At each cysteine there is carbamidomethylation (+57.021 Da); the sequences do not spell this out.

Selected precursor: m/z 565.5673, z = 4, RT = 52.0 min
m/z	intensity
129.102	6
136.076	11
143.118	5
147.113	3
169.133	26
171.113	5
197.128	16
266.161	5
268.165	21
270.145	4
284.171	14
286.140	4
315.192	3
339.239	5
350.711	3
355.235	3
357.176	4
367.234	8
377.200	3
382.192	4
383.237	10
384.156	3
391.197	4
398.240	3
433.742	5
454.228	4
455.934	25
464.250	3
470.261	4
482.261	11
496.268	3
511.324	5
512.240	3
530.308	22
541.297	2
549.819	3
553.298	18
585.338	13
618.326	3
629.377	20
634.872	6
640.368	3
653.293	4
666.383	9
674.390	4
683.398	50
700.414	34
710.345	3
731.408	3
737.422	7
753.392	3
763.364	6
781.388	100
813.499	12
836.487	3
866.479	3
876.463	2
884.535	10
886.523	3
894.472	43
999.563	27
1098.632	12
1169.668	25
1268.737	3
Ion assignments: 147.113 y1 +K, 284.171 y2 +H, 383.237 y3 +V, 530.308 y4 +F, 629.377 y5 +V, 315.192 y5++, 700.414 y6 +A, 350.711 y6++, 813.499 y7 +L, 884.535 y8 +A, 999.563 y9 +D, 1098.632 y10 +V, 549.819 y10++, 1169.668 y11 +A, 585.338 y11++, 1268.737 y12 +V, 634.872 y12++, 683.398 y13++ +P, 455.934 y13+++, 384.156 b3 +YGY, 710.345 b6 +KPT, 781.388 b7 +A, 391.197 b7++, 894.472 b8 +I, 496.268 b9++ +P, 129.102 y1-H2O, 266.161 y2-H2O, 674.390 y13-H2O++, 382.192 b7-H2O++, 876.463 b8-H2O, 753.392 a7, 866.479 a8, 143.118 int VA-CO, 169.133 int PV-CO, 171.113 int VA, 197.128 int PV, 268.165 int PVA, 270.145 int PTA, 286.140 int AVD, 355.235 int ALAV, 357.176 int AVDA, 367.234 int PVAV, 398.240 int KPTA, 482.261 int PVAVD, 553.298 int PVAVDA, 136.076 imm(Y)
Putative peptide: YGYKPTAIPVAVDALAVFVHK, high
Modifications: none; Chemical formula: C109H167N25O27; Calculated mass: 2258.2463 Da; Explained intensity: 89%; Cleavages seen: 16 of 20; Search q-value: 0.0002; Precursor neutral mass: 2258.240 Da; Residues whose order the peaks leave open: Y1-Y3, K4-T6

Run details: The peptides result from digestion with trypsin. Setup: LTQ Orbitrap Elite, HCD.